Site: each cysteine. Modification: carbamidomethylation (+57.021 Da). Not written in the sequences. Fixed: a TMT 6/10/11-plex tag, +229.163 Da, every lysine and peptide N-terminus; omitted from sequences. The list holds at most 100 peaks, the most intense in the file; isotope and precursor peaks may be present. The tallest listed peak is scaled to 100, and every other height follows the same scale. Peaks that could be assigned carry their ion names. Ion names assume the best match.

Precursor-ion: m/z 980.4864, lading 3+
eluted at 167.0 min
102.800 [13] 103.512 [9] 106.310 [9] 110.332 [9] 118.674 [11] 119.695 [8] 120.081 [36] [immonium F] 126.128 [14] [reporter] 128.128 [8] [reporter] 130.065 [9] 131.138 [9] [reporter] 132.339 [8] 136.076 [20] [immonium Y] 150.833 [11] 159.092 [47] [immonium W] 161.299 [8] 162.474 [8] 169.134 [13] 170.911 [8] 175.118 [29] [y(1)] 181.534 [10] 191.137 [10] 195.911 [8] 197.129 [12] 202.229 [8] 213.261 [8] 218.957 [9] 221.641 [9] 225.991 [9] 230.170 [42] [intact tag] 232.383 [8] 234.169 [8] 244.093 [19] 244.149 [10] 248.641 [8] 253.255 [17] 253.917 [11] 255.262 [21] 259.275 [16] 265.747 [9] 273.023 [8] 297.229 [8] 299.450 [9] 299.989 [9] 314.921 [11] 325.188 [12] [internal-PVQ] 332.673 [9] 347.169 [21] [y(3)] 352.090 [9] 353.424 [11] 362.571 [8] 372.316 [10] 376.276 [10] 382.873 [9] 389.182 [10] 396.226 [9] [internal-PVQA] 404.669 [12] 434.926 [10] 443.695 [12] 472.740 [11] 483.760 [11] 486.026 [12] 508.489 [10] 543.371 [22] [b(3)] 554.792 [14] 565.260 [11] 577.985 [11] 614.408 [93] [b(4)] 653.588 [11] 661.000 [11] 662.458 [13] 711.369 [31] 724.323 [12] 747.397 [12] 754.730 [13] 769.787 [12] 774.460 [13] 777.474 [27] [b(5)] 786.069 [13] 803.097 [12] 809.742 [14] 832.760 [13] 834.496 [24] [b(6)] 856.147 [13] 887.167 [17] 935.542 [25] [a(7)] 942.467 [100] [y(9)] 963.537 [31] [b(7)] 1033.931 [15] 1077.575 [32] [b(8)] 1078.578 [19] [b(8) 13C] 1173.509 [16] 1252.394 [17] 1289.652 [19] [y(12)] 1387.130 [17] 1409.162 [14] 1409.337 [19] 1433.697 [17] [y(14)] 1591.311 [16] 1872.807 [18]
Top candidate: VTLAYGENWNEGSFSIPVQAAEGDR
Match confidence: 0.90
Elemental formula: C127[13C]4H196N33[15N]O43
Theoretical neutral mass: 2938.4300 Da
Precursor error: +2.5 ppm
Intensity explained: 42%
Residues whose order the peaks leave open: V1-L3, W9-E11, G12-S13, F14-I16, P17-E22, G23-D24

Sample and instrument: Sample: Mytilus galloprovincialis. Experimental condition: run type: fraction series; material: hemocytes; tmt mix: 5 control and 5 Vibrio splendidus infected pools; fraction: high pH fraction 5. The sample was digested using trypsin. Source instrument: LTQ Orbitrap Elite.